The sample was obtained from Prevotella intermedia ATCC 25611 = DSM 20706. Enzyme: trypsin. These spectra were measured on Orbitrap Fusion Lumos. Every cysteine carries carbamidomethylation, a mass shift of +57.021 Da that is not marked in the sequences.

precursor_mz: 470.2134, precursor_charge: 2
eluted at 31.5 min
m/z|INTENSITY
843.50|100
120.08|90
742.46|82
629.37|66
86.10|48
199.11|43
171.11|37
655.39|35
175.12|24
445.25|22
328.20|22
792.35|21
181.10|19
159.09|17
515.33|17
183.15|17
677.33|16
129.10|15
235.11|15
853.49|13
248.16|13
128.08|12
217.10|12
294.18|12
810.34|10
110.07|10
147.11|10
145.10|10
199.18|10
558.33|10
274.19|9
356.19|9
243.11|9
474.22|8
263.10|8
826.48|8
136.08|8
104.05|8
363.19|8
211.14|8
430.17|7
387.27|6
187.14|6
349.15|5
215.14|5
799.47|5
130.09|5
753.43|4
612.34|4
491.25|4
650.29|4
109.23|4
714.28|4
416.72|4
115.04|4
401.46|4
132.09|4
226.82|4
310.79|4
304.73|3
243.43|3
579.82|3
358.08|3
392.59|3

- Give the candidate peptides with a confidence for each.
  {"FDWQDTK": 0.99}

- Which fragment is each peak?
  120.08 = immonium F, 792.35 = y(6), 159.09 = immonium W, 677.33 = y(5), 129.10 = y(1)-H2O, 235.11 = a(2), 248.16 = y(2), 147.11 = y(1), 474.22 = y(4)-NH3, 263.10 = b(2), 363.19 = y(3), 430.17 = internal DWQ, 130.09 = y(1)-NH3, 491.25 = y(4)

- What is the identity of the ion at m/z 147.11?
  The ion at m/z 147.11 is y(1), corresponding to the last residue (K), charge 1+.

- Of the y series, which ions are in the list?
  y1, y2, y3, y4, y5 and y6.